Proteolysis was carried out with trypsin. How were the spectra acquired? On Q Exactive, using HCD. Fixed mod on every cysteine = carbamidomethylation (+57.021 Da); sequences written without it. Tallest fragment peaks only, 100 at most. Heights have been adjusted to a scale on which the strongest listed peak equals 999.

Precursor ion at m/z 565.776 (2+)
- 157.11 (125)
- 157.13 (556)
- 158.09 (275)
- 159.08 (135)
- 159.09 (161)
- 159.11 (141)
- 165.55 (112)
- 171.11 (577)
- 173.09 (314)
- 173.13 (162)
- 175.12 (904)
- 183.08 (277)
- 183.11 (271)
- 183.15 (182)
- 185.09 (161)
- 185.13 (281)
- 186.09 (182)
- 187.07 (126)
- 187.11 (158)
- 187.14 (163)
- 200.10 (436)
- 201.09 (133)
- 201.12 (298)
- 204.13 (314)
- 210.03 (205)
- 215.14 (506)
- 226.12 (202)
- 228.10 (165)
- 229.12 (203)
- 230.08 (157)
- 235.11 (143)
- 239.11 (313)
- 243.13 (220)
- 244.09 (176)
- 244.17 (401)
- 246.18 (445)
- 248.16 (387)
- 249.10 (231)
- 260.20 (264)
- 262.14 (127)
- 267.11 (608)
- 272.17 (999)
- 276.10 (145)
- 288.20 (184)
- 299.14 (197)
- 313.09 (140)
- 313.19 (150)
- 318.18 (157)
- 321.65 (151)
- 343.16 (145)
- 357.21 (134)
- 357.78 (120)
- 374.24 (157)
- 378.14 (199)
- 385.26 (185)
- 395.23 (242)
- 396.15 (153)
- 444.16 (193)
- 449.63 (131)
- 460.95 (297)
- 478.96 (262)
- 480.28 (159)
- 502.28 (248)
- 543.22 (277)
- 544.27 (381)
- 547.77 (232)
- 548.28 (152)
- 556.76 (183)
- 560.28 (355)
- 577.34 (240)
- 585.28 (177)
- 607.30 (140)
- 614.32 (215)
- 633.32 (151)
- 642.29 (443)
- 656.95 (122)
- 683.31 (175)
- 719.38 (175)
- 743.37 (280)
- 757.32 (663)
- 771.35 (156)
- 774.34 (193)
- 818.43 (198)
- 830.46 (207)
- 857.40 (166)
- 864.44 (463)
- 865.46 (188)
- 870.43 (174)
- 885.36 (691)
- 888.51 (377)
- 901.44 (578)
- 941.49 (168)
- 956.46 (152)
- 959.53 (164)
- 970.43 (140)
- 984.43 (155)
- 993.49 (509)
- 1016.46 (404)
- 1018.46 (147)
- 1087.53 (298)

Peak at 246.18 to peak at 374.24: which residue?
gap=128.06; residue=glutamine (Q); residue mass=128.06

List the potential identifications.
HEEFVDQVK, 0.99

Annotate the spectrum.
m/z 246.18: y_2
m/z 374.24: y_3
m/z 864.44: y_7
m/z 993.49: y_8
m/z 267.11: b_2
m/z 396.15: b_3
m/z 543.22: b_4
m/z 642.29: b_5
m/z 321.65: b_5 2+
m/z 757.32: b_6
m/z 885.36: b_7
m/z 984.43: b_8
m/z 357.21: y_3-NH3
m/z 249.10: b_2-H2O
m/z 378.14: b_3-H2O
m/z 239.11: a_2
m/z 556.76: precursor-H2O 2+
m/z 343.16: internal VDQ

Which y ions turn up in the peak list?
y2, y3, y7 and y8.

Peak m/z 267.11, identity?
Ion: b_2. m/z: 267.11. Corresponds to the first 2 residues (HE), charge 1+.

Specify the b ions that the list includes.
b2, b3, b4, b5, b6, b7 and b8.